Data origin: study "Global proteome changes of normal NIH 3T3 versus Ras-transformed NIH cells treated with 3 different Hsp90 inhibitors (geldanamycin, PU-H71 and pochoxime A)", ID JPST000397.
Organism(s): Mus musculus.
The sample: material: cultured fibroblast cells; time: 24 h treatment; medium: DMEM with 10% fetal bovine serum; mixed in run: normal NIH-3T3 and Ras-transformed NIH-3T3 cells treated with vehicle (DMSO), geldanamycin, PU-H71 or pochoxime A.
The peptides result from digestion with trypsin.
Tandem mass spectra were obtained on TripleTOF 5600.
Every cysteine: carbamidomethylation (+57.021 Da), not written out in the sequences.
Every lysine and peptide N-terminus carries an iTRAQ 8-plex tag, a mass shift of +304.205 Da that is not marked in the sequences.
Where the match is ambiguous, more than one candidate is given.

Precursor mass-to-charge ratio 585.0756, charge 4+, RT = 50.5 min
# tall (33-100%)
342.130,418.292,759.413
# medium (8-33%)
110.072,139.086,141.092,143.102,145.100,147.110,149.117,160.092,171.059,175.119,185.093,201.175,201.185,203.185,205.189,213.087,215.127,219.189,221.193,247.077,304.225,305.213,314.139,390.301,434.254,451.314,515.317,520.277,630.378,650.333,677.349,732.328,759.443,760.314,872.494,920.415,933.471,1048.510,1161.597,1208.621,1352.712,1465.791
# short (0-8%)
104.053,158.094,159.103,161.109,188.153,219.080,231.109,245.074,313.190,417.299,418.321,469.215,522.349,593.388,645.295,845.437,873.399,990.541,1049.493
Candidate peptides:
1. IPDEIIDMVREEAAK - almost certain, 99%
Mods: only the fixed ones
Molecular formula: C88[13C]14H173N25[15N]2O32S
Mass error: -5.9 ppm
Explained intensity: 33%
Protein's organism: Mus musculus
Observed mass: 2336.273 Da
Stretches of unproven order: P2-D3, D7-E12
What each peak is: 104.053 (imm. M), 390.301 (a1), 418.292 (b1), 451.314 (y1), 522.349 (y2), 593.388 (y3), 630.378 (b3), 759.413 (b4), 872.494 (b5), 990.541 (y6-NH3), 1352.712 (y9), 1465.791 (y10)